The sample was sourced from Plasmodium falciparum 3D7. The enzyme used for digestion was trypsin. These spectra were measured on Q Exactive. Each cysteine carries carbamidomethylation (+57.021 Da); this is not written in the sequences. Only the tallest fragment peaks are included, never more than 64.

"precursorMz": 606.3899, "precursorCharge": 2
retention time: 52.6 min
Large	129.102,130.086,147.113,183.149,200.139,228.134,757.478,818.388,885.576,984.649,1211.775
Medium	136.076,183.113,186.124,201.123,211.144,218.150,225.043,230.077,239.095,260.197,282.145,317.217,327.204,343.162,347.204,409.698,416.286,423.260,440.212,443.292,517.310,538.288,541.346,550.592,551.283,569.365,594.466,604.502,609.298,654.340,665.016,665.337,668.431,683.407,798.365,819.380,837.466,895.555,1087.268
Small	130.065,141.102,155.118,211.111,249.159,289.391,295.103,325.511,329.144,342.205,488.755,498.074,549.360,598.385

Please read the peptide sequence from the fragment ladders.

The precursor is at m/z 606.3899, its charge is 2+, and its neutral mass is 1210.765 Da.

We read the y series from the C-terminus, starting from water plus a proton (19.018):
y1 147.113: +128.095 = K
y2 218.150: +71.037 = A
y3 317.217: +99.067 = V
y4 416.286: +99.069 = V
y(n) 757.478: +341.192 = unidentified residues
y(n) 885.576: +128.098 = K
y(n) 984.649: +99.073 = V
Gap between the last y ion and the whole peptide (MH+): 227.12 = a gap (could be A + R, or L/I + N, or Q + V, in either order)

The b-ion series, read from the N-terminus, with a start of 1.007 (one proton):
b2 228.134: +227.127 = a gap (could be A + R, or L/I + N, or Q + V, in either order)
b3 327.204: +99.070 = V
b(n) 683.407: +356.203 = unidentified residues
b(n) 895.555: +212.148 = a gap (could be L/I + V, in either order)
Interval from the last b ion to the full peptide (MH+ less H2O): 298.21 = unidentified residues

Given the precursor mass, the b ion at 683.407 and the y ion at 757.478 break bonds that are 228.11 apart: a gap (could be D + L/I, or E + V, or M + P, or N + N, in either order)
Given the precursor mass, the b ion at 683.407 and the y ion at 416.286 break bonds that are 113.09 apart: L/I

So far the sequence reads [227.127 Da]VK[228.11 Da]LVVAK, with masses in place of the unread parts. Any L could be I.

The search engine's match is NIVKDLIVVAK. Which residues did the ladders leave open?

227.127 Da is NI, whose residues add up to 227.127.
228.11 Da is DL, whose residues add up to 228.111.
The peptide's calculated mass is 1210.765 Da.

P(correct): 0.99
Identified fragments: 129.102 = y1-H2O, 130.086 = y1-NH3, 147.113 = y1, 200.139 = a2, 201.123 = y2-NH3, 211.111 = b2-NH3, 218.150 = y2, 228.134 = b2, 317.217 = y3, 327.204 = b3, 342.205 = b6++, 416.286 = y4, 443.292 = y8++, 683.407 = b6, 757.478 = y7, 885.576 = y8, 895.555 = b8, 984.649 = y9, 1211.775 = parent